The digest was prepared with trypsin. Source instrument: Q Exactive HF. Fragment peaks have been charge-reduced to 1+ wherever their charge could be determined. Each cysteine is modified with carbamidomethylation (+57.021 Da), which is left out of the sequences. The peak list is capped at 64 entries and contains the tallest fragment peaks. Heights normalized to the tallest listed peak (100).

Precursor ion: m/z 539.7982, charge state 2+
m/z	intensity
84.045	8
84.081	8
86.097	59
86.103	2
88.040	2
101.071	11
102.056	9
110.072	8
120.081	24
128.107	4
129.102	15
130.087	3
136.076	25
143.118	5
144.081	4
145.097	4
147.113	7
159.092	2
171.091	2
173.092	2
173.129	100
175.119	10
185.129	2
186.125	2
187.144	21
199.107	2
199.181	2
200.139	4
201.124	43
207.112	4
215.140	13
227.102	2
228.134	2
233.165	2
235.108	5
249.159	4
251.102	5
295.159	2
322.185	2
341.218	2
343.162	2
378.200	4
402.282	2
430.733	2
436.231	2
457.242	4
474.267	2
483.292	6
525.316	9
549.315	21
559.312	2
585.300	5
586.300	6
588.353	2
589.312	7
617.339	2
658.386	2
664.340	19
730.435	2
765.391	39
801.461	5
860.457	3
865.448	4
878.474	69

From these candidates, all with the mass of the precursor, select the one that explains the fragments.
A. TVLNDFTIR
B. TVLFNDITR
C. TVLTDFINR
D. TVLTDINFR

D, TVLTDINFR.

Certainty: 0.99
Identified fragments: 86.097: imm L/I; 88.040: imm D; 120.081: imm F; 173.129: a2; 175.119: y1; 187.144: int LT-CO; 200.139: int IN-CO; 201.124: b2; 215.140: int LT; 228.134: int IN; 322.185: y2; 343.162: int DIN; 430.733: y7-H2O^2; 436.231: y3; 549.315: y4; 664.340: y5; 765.391: y6; 860.457: y7-H2O; 878.474: y7